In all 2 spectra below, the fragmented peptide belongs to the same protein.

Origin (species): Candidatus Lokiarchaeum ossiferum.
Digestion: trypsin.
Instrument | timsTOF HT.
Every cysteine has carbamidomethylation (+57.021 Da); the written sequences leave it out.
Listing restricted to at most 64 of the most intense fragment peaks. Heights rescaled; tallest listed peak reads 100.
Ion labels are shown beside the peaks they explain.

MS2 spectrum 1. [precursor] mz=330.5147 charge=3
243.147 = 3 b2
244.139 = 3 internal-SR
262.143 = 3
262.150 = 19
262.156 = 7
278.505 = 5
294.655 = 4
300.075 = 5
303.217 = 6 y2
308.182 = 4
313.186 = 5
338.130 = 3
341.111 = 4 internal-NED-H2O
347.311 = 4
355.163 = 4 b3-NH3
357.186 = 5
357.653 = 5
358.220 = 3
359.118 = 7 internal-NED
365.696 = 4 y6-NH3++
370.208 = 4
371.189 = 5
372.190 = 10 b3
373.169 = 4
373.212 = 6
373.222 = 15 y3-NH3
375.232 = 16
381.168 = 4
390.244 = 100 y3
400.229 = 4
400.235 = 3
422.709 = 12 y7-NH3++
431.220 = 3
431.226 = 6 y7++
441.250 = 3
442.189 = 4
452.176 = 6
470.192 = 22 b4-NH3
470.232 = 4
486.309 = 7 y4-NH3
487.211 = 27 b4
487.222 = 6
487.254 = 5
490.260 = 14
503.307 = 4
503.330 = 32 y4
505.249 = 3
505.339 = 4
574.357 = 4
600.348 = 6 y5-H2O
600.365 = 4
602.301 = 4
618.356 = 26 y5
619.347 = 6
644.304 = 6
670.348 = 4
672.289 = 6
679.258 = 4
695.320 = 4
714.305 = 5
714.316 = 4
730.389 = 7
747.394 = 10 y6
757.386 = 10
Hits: {"KNEDISRK": "98%"}

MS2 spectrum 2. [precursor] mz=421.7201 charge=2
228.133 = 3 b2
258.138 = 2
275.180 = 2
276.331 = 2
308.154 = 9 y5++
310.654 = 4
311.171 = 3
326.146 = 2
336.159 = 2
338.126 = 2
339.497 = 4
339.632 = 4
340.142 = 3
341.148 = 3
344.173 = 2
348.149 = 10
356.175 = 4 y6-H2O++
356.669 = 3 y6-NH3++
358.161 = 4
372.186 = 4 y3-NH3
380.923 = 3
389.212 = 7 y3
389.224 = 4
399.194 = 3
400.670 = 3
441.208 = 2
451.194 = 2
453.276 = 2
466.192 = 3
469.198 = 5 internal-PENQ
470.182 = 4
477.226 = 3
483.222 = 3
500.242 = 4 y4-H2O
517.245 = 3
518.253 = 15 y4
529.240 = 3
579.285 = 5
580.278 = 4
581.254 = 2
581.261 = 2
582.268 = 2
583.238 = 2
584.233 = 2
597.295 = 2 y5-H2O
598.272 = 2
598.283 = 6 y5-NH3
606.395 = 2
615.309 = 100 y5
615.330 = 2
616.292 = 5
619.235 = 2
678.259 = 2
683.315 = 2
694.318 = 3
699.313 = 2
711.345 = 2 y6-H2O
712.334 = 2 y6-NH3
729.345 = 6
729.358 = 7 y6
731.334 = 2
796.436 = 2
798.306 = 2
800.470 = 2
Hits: {"INPENQK": "95%"}

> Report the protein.
Transcription regulator TrmB N-terminal domain-containing protein (NEF87_000855, A0ABY6HMF9).

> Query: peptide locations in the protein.
KNEDISRK (74-81), INPENQK (771-777).

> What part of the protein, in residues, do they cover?
Coverage: 15 of 894 residues, 2%.